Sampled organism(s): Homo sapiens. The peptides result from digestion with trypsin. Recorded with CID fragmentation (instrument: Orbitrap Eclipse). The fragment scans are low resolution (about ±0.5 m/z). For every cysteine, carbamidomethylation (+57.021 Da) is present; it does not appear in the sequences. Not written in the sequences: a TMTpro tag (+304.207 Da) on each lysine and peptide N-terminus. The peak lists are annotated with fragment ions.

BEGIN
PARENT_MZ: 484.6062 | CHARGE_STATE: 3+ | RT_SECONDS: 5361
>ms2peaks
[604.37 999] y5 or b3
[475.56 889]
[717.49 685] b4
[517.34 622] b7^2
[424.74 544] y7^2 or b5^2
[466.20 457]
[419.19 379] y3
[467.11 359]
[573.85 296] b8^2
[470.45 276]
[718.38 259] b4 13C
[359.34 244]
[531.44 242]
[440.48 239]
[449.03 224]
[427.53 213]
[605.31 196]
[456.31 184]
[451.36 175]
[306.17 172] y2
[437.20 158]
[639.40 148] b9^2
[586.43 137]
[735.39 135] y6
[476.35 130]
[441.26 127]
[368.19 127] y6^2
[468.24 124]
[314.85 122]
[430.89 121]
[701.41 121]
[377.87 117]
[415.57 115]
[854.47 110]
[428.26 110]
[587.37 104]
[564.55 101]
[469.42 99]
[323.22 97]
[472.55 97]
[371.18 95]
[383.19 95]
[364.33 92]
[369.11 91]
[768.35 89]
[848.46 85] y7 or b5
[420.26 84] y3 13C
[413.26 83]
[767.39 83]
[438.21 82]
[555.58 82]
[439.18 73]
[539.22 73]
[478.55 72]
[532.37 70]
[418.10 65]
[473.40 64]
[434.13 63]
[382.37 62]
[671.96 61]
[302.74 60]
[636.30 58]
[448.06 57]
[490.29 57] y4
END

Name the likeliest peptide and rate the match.
* AIDLMNALMR, 0.99

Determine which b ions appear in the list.
b4, b7, b8 and b9.

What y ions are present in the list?
y2, y3, y4 and y6.

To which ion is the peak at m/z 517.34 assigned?
m/z 517.34 corresponds to b7^2, i.e. the first 7 residues (AIDLMNA), charge 2+.

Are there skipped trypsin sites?
None were missed.